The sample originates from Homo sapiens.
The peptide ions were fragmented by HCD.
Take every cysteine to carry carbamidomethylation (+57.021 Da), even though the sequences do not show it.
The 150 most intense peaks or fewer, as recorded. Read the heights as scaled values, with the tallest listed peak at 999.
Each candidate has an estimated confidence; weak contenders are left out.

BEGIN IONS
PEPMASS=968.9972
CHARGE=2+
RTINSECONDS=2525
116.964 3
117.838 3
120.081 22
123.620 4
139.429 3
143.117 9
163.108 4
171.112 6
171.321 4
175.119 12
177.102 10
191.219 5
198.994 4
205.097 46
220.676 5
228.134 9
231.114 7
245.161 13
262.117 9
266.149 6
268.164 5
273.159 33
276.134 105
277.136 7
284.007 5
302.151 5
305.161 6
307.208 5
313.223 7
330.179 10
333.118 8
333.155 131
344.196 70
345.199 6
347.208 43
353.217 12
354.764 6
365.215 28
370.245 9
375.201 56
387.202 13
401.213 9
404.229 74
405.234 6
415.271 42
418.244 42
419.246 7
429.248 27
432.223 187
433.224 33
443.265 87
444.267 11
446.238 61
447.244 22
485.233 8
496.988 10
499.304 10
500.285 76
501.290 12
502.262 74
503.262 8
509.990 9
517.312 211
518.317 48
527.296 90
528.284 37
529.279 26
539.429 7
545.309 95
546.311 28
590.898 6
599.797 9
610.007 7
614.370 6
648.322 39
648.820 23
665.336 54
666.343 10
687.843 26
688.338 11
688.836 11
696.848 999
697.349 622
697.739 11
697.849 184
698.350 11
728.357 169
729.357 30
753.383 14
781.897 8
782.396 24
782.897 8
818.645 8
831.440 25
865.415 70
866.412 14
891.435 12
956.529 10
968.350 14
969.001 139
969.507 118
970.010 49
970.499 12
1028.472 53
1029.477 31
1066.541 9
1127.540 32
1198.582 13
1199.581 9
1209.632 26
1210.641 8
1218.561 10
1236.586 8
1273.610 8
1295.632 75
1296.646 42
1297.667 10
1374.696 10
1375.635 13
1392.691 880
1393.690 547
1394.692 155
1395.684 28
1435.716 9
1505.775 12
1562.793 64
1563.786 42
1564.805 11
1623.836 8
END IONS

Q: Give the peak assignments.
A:
120.081: F immonium
143.117: internal-AV-CO
171.112: internal-AV
175.119: y1
177.102: a2
205.097: b2
228.134: internal-AVG
266.149: internal-PPA
268.164: internal-GIP
276.134: b3
277.136: b3 isotope
347.208: a4
365.215: internal-GIPP
375.201: b4
387.202: y3-H2O
404.229: a5
405.234: a5 isotope
432.223: b5
433.224: b5 isotope
485.233: y4-NH3
502.262: y4
503.262: y4 isotope
517.312: a6
518.317: a6 isotope
527.296: b6-H2O
528.284: internal-PPAVY
545.309: b6
546.311: b6 isotope
599.797: y10^2
648.322: y11^2
648.820: y11^2 isotope
665.336: internal-PPAVYH
666.343: internal-PPAVYH isotope
687.843: y12-H2O^2
688.338: y12-H2O^2 isotope
688.836: y12-H2O^2 2nd isotope
696.848: y12^2
697.349: y12^2 isotope
697.849: y12^2 2nd isotope
698.350: y12^2 3rd isotope
728.357: y6
729.357: y6 isotope
753.383: y13^2
781.897: y14^2
831.440: y15^2
865.415: y7
866.412: y7 isotope
969.001: p^2
969.507: p^2 isotope
970.010: p^2 2nd isotope
1028.472: y8
1029.477: y8 isotope
1127.540: y9
1198.582: y10
1199.581: y10 isotope
1209.632: b12
1210.641: b12 isotope
1295.632: y11
1296.646: y11 isotope
1392.691: y12
1393.690: y12 isotope
1394.692: y12 2nd isotope
1395.684: y12 3rd isotope
1505.775: y13
1562.793: y14
1563.786: y14 isotope

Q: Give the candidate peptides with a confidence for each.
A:
* GFAVGIPPAVYHPEPTER: very high, 99%

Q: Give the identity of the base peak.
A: The annotation at m/z 696.848 is y12^2, which stands for the last 12 residues (PPAVYHPEPTER), charge 2+.

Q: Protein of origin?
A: Grainyhead-like protein 1 homolog (GRHL1, Q9NZI5), residues 165 to 182.